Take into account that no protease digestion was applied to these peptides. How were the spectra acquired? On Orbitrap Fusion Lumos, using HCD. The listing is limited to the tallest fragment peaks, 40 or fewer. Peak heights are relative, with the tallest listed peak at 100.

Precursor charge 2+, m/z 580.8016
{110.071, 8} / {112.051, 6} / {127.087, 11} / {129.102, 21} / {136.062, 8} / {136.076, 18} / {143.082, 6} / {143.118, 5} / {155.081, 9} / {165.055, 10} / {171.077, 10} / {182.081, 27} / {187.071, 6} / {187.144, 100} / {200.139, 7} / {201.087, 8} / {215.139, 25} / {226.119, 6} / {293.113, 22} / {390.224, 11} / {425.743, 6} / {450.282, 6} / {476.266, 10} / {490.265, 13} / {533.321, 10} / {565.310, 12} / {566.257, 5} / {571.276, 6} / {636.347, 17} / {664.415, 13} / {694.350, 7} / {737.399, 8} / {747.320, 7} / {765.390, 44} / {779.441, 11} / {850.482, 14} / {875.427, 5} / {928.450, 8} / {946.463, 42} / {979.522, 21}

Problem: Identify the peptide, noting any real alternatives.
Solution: TIAKHIDAEY - near certain

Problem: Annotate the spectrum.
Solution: y1 (182.08), y7 (875.43), y8 (946.46), b2 (215.14), b6 (664.42), b7 (779.44), b7²⁺ (390.22), b8 (850.48), b8²⁺ (425.74), b9 (979.52), b9²⁺ (490.27), y2-H2O (293.11), y8-H2O (928.45), b5-H2O (533.32), a2 (187.14), int DA (187.07), int AK (200.14), int AE (201.09), int IAKH (450.28), H immonium (110.07), Y immonium (136.08)